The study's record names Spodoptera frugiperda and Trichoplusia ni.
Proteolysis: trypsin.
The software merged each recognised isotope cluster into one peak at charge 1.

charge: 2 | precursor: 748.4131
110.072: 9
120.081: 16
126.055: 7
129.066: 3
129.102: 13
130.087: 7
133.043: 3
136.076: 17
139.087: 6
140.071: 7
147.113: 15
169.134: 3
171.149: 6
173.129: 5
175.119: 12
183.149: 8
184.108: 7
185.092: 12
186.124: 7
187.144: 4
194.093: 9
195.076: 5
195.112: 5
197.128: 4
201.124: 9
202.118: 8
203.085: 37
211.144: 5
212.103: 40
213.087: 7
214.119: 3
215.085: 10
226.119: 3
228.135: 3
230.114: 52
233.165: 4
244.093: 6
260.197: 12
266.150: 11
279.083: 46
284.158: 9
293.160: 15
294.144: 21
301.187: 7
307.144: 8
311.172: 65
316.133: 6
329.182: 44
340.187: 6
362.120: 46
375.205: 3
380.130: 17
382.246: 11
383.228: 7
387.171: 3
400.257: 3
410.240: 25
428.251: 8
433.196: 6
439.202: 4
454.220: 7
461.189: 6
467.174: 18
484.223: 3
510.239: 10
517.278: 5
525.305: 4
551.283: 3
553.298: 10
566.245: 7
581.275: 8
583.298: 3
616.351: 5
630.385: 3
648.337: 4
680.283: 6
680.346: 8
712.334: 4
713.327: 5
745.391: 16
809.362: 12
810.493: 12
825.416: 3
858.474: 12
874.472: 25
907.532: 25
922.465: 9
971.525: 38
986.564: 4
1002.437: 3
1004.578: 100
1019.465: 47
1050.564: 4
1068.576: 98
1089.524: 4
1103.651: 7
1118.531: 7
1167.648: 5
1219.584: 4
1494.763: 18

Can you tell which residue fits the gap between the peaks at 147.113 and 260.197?
The match is leucine or isoleucine (L/I): gap 113.084, residue mass 113.084.

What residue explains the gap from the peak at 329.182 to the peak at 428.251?
With a residue mass of 99.068, valine (V) matches the gap of 99.069.

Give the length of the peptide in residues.
It has 14 residues.

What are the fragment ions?
129.102 [y1-H2O] | 130.087 [y1-NH3] | 147.113 [y1] | 202.118 [a2] | 212.103 [b2-H2O] | 213.087 [b2-NH3] | 230.114 [b2] | 260.197 [y2] | 301.187 [a3] | 311.172 [b3-H2O] | 316.133 [internal-PM[+15.9949]A] | 329.182 [b3] | 387.171 [internal-PM[+15.9949]AA] | 400.257 [a4] | 410.240 [b4-H2O] | 428.251 [b4] | 439.202 [internal-PPPM[+15.9949]] | 484.223 [internal-PPM[+15.9949]AA] | 510.239 [internal-PPPM[+15.9949]A] | 525.305 [b5] | 581.275 [internal-PPPM[+15.9949]AA] | 630.385 [y6] | 874.472 [y8] | 907.532 [y9-CH4SO] | 971.525 [y9] | 1004.578 [y10-CH4SO] | 1050.564 [y10-H2O] | 1068.576 [y10] | 1103.651 [y11-CH4SO] | 1167.648 [y11]

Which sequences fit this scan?
1. QTVVPPPM[+15.9949]AAVEIK | 99%

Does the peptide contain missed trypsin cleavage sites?
Missed sites: 0.